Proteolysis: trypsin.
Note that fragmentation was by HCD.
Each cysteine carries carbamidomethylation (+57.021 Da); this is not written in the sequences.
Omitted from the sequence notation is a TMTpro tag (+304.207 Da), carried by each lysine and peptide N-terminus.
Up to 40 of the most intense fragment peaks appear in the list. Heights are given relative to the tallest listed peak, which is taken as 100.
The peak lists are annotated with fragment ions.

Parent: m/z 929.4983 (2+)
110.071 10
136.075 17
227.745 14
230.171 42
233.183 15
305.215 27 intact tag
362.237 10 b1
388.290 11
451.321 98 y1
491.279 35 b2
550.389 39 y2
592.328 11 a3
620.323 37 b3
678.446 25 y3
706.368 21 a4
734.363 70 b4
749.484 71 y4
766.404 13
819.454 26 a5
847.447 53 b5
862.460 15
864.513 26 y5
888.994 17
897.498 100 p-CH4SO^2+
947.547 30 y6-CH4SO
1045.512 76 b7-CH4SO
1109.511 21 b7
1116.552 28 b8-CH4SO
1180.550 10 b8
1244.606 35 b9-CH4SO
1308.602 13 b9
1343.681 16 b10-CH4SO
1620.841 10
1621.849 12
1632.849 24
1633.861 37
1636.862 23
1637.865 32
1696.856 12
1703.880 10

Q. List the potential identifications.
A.
- GEENLM(ox)DAQVK - confident, 99%

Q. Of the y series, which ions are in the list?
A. y1, y2, y3, y4 and y5.